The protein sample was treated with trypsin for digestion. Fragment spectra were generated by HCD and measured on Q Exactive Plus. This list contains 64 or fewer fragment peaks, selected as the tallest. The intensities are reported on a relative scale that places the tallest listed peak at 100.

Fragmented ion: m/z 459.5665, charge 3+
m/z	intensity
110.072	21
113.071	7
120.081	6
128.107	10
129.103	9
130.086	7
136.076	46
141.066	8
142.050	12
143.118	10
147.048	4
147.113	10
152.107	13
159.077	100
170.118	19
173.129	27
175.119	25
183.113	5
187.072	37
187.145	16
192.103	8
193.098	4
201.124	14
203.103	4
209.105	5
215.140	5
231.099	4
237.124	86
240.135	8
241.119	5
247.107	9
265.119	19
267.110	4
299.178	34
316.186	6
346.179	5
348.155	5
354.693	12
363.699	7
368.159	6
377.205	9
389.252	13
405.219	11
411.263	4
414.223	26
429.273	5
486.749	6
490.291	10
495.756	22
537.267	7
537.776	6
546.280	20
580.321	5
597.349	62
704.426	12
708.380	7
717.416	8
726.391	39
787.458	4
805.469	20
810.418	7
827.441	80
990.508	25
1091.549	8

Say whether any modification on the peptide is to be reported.
Yes, it has hydroxyisobutyrylation on K10.

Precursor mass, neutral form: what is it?
The neutral mass is 1375.678 Da, from (m/z − 1.00728) × 3.

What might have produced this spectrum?
DAVTYTEHAK(+86.04)R
ID confidence: high
Next best: nothing close

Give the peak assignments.
110.07	H immonium
136.08	Y immonium
159.08	a2
173.13	internal VT-CO
175.12	y1
183.11	internal VT-H2O
187.07	b2
201.12	internal VT
203.10	internal TE-CO
209.11	internal HA
231.10	internal TE
237.12	internal TY-CO
247.11	internal TY-H2O
265.12	internal TY
267.11	internal EH
299.18	y4++
354.69	y5-H2O++
363.70	y5++
368.16	internal TEH
389.25	y2
405.22	y6-H2O++
414.22	y6++
486.75	y7-H2O++
495.76	y7++
546.28	y8++
580.32	y4-NH3
597.35	y4
708.38	y5-H2O
726.39	y5
810.42	y6-NH3
827.44	y6
990.51	y7
1091.55	y8